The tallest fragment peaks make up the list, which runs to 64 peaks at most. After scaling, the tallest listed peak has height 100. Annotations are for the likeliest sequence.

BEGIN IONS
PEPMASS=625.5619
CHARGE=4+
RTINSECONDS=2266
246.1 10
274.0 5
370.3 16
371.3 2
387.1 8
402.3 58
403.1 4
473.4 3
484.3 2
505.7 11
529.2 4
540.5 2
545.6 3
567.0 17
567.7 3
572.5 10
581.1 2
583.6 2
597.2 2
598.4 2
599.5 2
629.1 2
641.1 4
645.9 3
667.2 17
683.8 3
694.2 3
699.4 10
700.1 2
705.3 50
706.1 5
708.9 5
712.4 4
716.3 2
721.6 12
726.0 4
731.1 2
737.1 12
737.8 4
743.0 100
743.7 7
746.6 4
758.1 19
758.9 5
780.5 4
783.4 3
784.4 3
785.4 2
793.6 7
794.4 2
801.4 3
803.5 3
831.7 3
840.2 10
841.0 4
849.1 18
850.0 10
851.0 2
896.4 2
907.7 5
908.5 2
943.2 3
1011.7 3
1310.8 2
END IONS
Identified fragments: 246.1 (a2) | 274.0 (b2) | 387.1 (b3) | 402.3 (y6^2) | 505.7 (y12^3) | 567.0 (y14^3) | 572.5 (y9^2) | 597.2 (b5-H2O) | 641.1 (y10^2) | 667.2 (y17^3) | 705.3 (y18^3) | 743.0 (y19^3) | 758.1 (y12^2) | 801.4 (b7) | 803.5 (y6) | 849.1 (b15^2) | 896.4 (b8-H2O) | 1011.7 (b18^2)
Leading candidate: C[+57.0215]LLNNADLAPHHPKDPVEM[+15.9949]RR [firm]
Monoisotopic mass: 2498.2271 Da
Backbone bonds with an ion: 9 of 20
Order not fixed by the main ion series: C1-L2, N5-D7, L8-A9, P10-H11, P13-D15, P16-E18, M19-R21

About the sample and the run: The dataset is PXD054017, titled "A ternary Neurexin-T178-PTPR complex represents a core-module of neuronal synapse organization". Organisms in this study: Mus musculus and Rattus norvegicus. Recorded for this sample: material: brain membrane fraction; treatment: affinity purification with anti-NRX1-3; method: Orbitrap Elite, CID top10. Proteins were subjected to digestion with trypsin. These are CID spectra. Expect fragment mass errors of up to 0.5 m/z.